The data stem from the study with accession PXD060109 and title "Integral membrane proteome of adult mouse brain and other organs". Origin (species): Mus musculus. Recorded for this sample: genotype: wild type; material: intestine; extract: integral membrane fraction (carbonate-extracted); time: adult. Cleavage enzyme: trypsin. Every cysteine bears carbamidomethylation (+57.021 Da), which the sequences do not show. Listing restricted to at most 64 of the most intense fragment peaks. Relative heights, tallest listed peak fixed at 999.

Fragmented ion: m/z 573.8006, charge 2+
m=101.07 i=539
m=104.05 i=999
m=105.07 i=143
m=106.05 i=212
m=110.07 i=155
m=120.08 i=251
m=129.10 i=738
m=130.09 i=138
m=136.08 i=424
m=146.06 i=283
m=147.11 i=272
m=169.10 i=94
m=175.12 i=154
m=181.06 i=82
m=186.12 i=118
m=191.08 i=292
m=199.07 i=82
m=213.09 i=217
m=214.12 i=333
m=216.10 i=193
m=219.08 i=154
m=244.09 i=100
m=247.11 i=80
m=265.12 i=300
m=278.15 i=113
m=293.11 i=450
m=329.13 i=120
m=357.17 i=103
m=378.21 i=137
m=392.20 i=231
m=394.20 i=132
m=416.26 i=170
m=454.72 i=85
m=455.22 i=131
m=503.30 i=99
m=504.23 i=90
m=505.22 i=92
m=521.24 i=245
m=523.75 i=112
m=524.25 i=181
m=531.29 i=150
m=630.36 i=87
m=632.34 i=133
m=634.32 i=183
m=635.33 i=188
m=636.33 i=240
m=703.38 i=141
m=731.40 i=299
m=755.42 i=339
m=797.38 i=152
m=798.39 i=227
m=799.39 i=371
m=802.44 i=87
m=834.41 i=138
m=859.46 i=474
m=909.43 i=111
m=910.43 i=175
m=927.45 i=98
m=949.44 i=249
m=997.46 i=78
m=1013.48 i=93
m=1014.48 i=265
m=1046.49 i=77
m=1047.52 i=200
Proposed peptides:
1. VGMGATVDIQR (99%)
Modifications: none
Formula: C47H83N15O16S
Monoisotopic mass: 1145.5863 Da
Explained intensity: 30%
Backbone bonds with an ion: 8 of 10
Source protein: Ubiquitin-associated domain-containing protein 2 (Ubac2, Q8R1K1)
Location: 233-243
Order taken from the database: G2-M3, I9-Q10
Annotation: 175.12 y_1 | 416.26 y_3 | 531.29 y_4 | 630.36 y_5 | 731.40 y_6 | 802.44 y_7 | 859.46 y_8 | 1047.52 y_10 | 129.10 a_2 | 357.17 internal DIQ | 101.07 imm. Q | 104.05 imm. M